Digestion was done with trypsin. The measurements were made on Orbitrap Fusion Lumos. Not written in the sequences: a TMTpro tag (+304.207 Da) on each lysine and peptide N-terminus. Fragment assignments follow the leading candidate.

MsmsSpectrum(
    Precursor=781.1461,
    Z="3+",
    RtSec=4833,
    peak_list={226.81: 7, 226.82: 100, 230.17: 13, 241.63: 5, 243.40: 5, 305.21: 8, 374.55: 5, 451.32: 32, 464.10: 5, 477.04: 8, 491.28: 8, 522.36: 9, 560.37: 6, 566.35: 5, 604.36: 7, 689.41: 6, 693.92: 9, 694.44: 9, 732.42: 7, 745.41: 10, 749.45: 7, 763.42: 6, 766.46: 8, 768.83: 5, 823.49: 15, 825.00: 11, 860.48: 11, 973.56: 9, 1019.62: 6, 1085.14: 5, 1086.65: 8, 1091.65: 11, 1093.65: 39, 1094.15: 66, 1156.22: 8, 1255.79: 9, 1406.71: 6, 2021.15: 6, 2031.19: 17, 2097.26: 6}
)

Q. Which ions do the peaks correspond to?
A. y1 451.32, y2 522.36, y4 694.44, y5 823.49, y6 1255.79, b2 491.28, b3 604.36, b4 732.42, b5 860.48, b6 973.56, b7 1086.65, intact tag 305.21

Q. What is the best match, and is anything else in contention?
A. GELQQLIKETAAK
Confidence: firm, 99%
Other possibilities: none in contention

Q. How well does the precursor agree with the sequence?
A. m/z calculated: 781.1472. Resulting error: -1.4 ppm.

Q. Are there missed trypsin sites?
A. Missed after K8; count 1.